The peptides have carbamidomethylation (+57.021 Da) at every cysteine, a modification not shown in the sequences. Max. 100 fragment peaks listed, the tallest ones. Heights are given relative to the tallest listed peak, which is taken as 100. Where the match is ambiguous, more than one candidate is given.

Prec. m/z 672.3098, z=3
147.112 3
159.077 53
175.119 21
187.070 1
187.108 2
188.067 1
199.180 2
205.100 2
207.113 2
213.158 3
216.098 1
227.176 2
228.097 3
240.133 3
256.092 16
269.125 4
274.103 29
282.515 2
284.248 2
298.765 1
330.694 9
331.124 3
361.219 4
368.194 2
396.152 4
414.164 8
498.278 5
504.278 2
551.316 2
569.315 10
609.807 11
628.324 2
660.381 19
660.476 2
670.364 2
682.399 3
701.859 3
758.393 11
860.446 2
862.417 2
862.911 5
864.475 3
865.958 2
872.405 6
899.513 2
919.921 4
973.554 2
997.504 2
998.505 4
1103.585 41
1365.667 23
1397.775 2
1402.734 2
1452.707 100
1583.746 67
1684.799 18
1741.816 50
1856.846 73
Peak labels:
1452.707 → y12
1856.846 → y16
1583.746 → y13
159.077 → b2
1741.816 → y15
1103.585 → y9
274.103 → b3
1365.667 → y11
175.119 → y1
660.381 → y5
1684.799 → y14
256.092 → b3-18
609.807 → y10^2+
330.694 → y5^2+
414.164 → b5-18
919.921 → y16-18^2+
331.124 → b4
216.098 → internal NT
187.070 → internal AD
Likeliest peptide: SADGTMSFDNTLDSRIER
Certainty: 99%
Mods: none | Monoisotopic mass: 2013.9062 Da | Explained intensity: 83% | Bonds covered: 10 of 17 | Taxon: Nitrososphaera viennensis | Order taken from the database: S1-A2, N10-D13, S14-E17

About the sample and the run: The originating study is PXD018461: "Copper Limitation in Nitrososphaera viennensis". The sample originates from Nitrososphaera viennensis EN76. Sample details: strain: EN76; material: cells; treatment: copper limitation (TETA chelator); time: 13 days; extract: TRIzol protein extract. Enzymatic digestion was performed using trypsin. The instrument was Q Exactive Plus. Processing: isotope clusters collapsed and converted to charge 1; other peaks left as measured.